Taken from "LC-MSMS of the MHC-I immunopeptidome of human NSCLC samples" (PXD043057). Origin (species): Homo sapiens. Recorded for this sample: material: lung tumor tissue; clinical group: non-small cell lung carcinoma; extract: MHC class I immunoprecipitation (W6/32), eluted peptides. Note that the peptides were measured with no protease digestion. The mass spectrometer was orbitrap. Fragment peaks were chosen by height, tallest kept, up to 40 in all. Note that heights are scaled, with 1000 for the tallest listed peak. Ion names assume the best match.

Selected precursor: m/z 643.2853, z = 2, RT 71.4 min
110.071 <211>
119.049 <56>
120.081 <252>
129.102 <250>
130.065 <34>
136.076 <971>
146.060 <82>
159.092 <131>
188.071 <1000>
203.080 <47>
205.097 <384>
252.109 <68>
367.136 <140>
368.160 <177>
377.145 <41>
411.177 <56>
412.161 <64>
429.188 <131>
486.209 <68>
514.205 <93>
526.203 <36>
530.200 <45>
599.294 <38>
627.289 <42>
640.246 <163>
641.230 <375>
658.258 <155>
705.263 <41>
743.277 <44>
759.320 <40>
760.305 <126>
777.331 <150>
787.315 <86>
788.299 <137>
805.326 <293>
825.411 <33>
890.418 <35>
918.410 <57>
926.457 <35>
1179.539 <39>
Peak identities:
110.071 imm. H
120.081 imm. F
136.076 imm. Y
159.092 imm. W
205.097 y1+
252.109 int(HN)
367.136 int(HND)
368.160 y2+
377.145 int(NDF)
411.177 b3-H2O+
412.161 b3-NH3+
429.188 b3+
514.205 int(HNDF)
526.203 b4-NH3+
530.200 int(YHND)
640.246 b5-H2O+
641.230 b5-NH3+
658.258 b5+
777.331 a6+
787.315 b6-H2O+
788.299 b6-NH3+
805.326 b6+
890.418 a7+
918.410 b7+
Call: QYHNDFIYW [99%]
Mods: none
Molecular formula: C63H76N14O16
Calculated monoisotopic mass: 1284.5564 Da
Precursor mass error: -0.3 ppm
Share of listed intensity explained: 68%
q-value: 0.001
Protein's organism: Homo sapiens
Measured neutral mass: 1284.556 Da
Residues the ladder does not order: Q1-H3, N4-D5